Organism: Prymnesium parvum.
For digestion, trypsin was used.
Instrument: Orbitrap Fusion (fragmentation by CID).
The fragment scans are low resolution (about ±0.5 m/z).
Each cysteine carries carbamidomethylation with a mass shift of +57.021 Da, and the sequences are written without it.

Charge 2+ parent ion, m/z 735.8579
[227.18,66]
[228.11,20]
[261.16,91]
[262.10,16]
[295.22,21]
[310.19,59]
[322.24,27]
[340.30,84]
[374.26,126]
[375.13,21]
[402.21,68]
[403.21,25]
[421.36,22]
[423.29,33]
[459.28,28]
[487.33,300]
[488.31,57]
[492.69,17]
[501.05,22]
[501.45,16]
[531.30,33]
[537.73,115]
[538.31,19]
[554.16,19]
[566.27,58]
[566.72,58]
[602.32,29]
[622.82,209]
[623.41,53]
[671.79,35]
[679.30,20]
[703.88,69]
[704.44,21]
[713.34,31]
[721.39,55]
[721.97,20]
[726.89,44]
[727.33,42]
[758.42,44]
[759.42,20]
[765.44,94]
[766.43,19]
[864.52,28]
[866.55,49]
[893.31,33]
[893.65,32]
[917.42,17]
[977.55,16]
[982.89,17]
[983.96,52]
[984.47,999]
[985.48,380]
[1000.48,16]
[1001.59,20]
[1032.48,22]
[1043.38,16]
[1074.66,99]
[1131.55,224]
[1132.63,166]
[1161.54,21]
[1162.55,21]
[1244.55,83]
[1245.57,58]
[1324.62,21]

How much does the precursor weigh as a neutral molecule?
With 1.00728 as the proton mass, (m/z − 1.00728) × 2 = 1469.701 Da.

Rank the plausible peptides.
LLLM(+15.99)PEGFDEYK, 0.99

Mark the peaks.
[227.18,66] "b2"
[228.11,20] "?"
[261.16,91] "?"
[262.10,16] "?"
[295.22,21] "?"
[310.19,59] "y2"
[322.24,27] "b3-H2O"
[340.30,84] "b3"
[374.26,126] "?"
[375.13,21] "?"
[402.21,68] "?"
[403.21,25] "?"
[421.36,22] "?"
[423.29,33] "?"
[459.28,28] "a4"
[487.33,300] "b4"
[488.31,57] "b4 13C"
[492.69,17] "?"
[501.05,22] "?"
[501.45,16] "?"
[531.30,33] "?"
[537.73,115] "?"
[538.31,19] "?"
[554.16,19] "?"
[566.27,58] "?"
[566.72,58] "?"
[602.32,29] "?"
[622.82,209] "y10++"
[623.41,53] "?"
[671.79,35] "?"
[679.30,20] "y11++"
[703.88,69] "?"
[704.44,21] "?"
[713.34,31] "b6"
[721.39,55] "?"
[721.97,20] "?"
[726.89,44] "precursor-H2O++"
[727.33,42] "?"
[758.42,44] "y6"
[759.42,20] "y6 13C"
[765.44,94] "?"
[766.43,19] "?"
[864.52,28] "?"
[866.55,49] "?"
[893.31,33] "?"
[893.65,32] "?"
[917.42,17] "b8"
[977.55,16] "?"
[982.89,17] "?"
[983.96,52] "?"
[984.47,999] "y8"
[985.48,380] "y8 13C"
[1000.48,16] "?"
[1001.59,20] "?"
[1032.48,22] "b9"
[1043.38,16] "?"
[1074.66,99] "?"
[1131.55,224] "y9"
[1132.63,166] "y9 13C"
[1161.54,21] "b10"
[1162.55,21] "?"
[1244.55,83] "y10"
[1245.57,58] "y10 13C"
[1324.62,21] "b11"